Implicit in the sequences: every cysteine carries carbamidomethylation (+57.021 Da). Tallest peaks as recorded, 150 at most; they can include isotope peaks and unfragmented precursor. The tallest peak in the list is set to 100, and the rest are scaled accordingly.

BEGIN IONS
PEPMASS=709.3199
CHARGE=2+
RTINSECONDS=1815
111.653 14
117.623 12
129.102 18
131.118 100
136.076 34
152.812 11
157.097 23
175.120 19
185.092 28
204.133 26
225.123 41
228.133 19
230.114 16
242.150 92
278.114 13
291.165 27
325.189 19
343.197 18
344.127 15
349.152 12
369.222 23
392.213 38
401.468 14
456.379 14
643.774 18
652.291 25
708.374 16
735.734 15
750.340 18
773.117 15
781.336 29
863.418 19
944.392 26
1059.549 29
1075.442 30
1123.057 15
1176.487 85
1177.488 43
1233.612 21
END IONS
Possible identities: {"LQTMYEMETSGK": "very strong"}
Molecular formula: C59H96N14O22S2
Precursor error: -0.9 ppm
Share of listed intensity explained: 56%
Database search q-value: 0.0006
Species: Homo sapiens
Precursor neutral mass: 1416.625 Da
Assignments:
- y1-18, 129.102
- Imm-Y, 136.076
- y2, 204.133
- b2-17, 225.123
- int. QT, 230.114
- b2, 242.150
- y3, 291.165
- b3-18, 325.189
- b3, 343.197
- y4, 392.213
- y11-18(2+), 643.774
- y6, 652.291
- y7, 781.336
- y8, 944.392
- y9, 1075.442
- y10, 1176.487
- y10 isotope, 1177.488

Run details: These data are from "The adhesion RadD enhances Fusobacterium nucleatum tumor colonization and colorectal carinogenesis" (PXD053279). Sample: Homo sapiens. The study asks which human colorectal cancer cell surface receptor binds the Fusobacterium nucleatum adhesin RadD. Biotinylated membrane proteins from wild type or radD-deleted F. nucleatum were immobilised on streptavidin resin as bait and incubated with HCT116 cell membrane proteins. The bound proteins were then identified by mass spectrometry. Experimental condition: strain: HCT116 (prey membrane proteins); material: streptavidin pull-down eluate; genotype: wild type F. nucleatum bait; treatment: bait: biotinylated F. nucleatum membrane proteins. The protein sample was treated with trypsin for digestion. Measured on Q Exactive HF (HCD).